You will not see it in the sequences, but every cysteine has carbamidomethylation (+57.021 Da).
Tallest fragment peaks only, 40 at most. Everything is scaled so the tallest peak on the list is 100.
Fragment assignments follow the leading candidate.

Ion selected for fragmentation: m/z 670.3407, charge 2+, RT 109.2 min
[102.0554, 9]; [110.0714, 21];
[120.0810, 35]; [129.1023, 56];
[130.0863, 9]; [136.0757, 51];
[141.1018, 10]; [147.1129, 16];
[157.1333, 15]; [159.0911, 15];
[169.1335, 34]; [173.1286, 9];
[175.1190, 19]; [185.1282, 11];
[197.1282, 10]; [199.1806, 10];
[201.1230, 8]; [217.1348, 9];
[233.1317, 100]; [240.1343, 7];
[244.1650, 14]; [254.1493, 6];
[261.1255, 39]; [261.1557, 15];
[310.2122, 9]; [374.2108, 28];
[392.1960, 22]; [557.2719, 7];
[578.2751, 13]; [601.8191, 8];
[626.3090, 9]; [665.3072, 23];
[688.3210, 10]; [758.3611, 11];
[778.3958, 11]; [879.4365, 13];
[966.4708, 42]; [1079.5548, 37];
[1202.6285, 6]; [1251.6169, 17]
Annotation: {"129.1023": "y1-H2O", "130.0863": "y1-NH3", "147.1129": "y1", "159.0911": "W immonium", "173.1286": "LS-CO internal", "197.1282": "b2-CH4SO", "201.1230": "LS internal", "233.1317": "a2", "261.1255": "b2", "261.1557": "y3", "310.2122": "b3-CH4SO", "374.2108": "b3", "392.1960": "y4", "578.2751": "y5", "665.3072": "y6", "778.3958": "y7", "879.4365": "y8", "966.4708": "y9", "1079.5548": "y10"}
Proposed peptide: M[+15.9949]ILSTISWMGGK
P(correct): 99%
Molecular formula: C59H98N14O17S2
Mass error: -0.5 ppm
Species: Mus musculus
Neutral mass: 1338.667 Da
Stretches of unproven order: M1-I2

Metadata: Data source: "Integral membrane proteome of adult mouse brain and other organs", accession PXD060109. Sample: Mus musculus. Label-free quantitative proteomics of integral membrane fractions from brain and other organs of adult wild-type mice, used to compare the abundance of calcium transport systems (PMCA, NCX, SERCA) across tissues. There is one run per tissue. Sample conditions: genotype: wild type; material: kidney; extract: integral membrane fraction (carbonate-extracted); time: adult. Enzyme: trypsin.